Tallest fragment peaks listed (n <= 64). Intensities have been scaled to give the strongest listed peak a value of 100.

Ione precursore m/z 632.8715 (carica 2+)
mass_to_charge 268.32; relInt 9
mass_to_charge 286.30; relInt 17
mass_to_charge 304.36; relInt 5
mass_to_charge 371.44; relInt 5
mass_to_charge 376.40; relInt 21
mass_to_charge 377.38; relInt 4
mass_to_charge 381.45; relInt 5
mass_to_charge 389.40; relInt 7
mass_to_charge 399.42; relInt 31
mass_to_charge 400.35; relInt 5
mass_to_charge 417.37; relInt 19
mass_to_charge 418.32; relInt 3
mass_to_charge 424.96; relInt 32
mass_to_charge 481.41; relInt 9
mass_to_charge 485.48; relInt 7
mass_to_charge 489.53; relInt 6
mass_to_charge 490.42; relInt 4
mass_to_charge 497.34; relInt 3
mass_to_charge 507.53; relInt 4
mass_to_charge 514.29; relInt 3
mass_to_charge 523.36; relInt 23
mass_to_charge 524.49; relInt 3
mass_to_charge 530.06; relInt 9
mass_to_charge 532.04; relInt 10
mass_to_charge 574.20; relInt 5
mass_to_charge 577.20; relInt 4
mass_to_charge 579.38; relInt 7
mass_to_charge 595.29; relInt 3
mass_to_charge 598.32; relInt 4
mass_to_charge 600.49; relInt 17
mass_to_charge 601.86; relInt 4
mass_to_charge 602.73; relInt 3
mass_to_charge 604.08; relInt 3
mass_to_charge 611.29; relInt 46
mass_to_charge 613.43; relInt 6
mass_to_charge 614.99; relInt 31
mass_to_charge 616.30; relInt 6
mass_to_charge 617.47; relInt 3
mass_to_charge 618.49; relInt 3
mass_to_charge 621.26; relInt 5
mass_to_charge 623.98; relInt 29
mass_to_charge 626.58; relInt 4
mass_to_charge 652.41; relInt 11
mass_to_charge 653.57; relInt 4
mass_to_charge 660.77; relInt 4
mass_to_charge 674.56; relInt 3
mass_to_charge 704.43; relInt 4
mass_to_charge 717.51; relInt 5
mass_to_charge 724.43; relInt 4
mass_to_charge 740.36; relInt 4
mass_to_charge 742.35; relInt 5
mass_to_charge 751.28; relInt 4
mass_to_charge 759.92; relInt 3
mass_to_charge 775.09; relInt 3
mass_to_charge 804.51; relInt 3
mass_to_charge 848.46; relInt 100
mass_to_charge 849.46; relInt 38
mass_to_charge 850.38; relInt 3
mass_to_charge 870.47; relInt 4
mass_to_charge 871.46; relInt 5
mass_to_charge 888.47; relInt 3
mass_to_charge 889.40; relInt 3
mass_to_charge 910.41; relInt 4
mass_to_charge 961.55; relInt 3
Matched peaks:
286.30: b3-H2O
376.40: y1
377.38: y1 isotope
399.42: b4-H2O
400.35: b4-H2O isotope
417.37: b4
418.32: b4 isotope
424.96: y5 2+
481.41: y6 2+
514.29: b5
523.36: y2
524.49: y2 isotope
532.04: y7 2+
613.43: b6
623.98: parent-H2O 2+
652.41: y3
653.57: y3 isotope
724.43: b7-H2O
742.35: b7
848.46: y5
849.46: y5 isotope
871.46: b8-H2O
961.55: y6
Top candidate: TTTLPVEFK(tmt)
Est. probability: 99%
Other contenders: none in contention
Modified residues: a TMT 6/10/11-plex tag on K9; Chemical formula: C56[13C]4H98N11[15N]O17; Mass error: +0.6 ppm; Share of listed intensity explained: 59%; Bonds covered: 7 of 8; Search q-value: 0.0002; Neutral mass: 1263.728 Da

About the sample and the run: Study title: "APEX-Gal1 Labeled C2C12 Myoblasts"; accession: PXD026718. Material from Mus musculus was analysed. The study looks for cell-surface interaction partners of the glycan binding protein galectin-1 in mouse myoblasts, since these interactions influence myogenic differentiation. A proximity labeling (APEX) galectin-1 construct biotinylated nearby proteins, which were enriched on streptavidin and quantified by TMT-multiplexed LC-MS/MS. Recorded for this sample: strain: C2C12; material: myoblast cells; treatment: APEX-galectin-1 proximity labeling; extract: streptavidin enrichment of biotinylated proteins. Digestion was done with trypsin. The spectra come from Orbitrap Fusion, and fragmentation was by CID. MS2 resolution: low (0.5 m/z tolerance).